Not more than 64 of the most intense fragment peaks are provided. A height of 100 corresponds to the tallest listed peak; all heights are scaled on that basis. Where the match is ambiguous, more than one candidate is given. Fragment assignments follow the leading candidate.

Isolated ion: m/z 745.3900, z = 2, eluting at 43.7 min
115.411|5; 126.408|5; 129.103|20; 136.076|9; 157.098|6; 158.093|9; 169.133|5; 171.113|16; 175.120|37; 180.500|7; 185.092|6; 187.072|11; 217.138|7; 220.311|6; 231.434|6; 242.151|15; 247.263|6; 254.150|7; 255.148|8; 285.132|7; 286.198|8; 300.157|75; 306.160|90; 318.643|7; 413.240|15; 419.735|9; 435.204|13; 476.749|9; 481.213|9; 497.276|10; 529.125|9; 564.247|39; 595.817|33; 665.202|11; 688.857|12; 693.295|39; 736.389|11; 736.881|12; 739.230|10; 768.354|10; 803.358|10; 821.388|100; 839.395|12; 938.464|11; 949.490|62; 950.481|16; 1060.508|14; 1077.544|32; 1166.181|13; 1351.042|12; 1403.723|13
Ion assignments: 821.388 [y6], 306.160 [y2], 300.157 [b3], 949.490 [y7], 564.247 [y4], 693.295 [y5], 175.120 [y1], 595.817 [y9^2], 1077.544 [y8], 171.113 [b2], 242.151 [internal-LQ], 413.240 [b4], 1060.508 [y8-NH3], 435.204 [y3], 688.857 [y11^2], 736.881 [prec-NH3^2], 736.389 [prec-H2O^2], 187.072 [internal-GE], 158.093 [y1-NH3]
Top candidate: LGELQKKEEEMR [99%]
Mods: none
Chemical formula: C62H108N18O22S
Share of listed intensity explained: 69%
Backbone bonds with an ion: 11 of 11
Measured neutral mass: 1488.765 Da

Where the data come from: The sample analysed here came from Homo sapiens. For these spectra the fragmentation method was HCD.